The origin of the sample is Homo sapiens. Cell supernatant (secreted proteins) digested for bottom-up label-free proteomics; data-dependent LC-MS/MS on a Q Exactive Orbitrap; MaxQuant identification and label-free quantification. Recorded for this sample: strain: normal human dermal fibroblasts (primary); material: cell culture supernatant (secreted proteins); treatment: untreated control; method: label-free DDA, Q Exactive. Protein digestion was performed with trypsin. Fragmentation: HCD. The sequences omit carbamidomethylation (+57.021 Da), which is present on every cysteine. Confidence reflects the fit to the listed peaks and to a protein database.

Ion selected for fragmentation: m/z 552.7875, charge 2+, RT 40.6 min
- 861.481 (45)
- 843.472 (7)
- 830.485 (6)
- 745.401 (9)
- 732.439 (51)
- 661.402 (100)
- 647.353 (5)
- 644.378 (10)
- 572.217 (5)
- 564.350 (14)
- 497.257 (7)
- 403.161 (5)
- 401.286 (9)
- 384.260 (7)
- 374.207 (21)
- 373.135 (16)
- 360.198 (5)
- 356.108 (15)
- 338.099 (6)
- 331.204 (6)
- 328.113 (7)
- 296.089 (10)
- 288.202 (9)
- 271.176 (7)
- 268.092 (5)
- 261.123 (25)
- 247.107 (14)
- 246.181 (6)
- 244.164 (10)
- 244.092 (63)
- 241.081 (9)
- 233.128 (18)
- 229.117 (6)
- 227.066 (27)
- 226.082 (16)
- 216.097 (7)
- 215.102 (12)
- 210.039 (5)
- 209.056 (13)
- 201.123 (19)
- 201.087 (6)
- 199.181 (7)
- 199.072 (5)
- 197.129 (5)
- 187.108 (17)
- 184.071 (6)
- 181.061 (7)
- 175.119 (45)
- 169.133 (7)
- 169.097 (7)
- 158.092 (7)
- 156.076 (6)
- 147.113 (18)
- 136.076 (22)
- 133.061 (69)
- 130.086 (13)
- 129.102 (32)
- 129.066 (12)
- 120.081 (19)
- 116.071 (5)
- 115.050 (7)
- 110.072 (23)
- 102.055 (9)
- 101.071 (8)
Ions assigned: 175.119 y1, 288.202 y2, 401.286 y3, 564.350 y4, 661.402 y5, 331.204 y5(2+), 732.439 y6, 861.481 y7, 244.092 b2, 373.135 b3, 158.092 y1-NH3, 271.176 y2-NH3, 384.260 y3-NH3, 644.378 y5-NH3, 843.472 y7-H2O, 226.082 b2-H2O, 227.066 b2-NH3, 356.108 b3-NH3, 216.097 a2, 169.097 internal AP, 201.087 internal EA, 233.128 internal PY-CO, 261.123 internal PY, 374.207 internal PYL, 101.071 imm(Q), 102.055 imm(E), 136.076 imm(Y)
Shortlist:
1) DQEAPYLLR, probability 99%
Mods: none; Chemical formula: C49H77N13O16; Calculated mass: 1103.5611 Da; Mass error: -0.6 ppm; Matched intensity: 58%; Species: Homo sapiens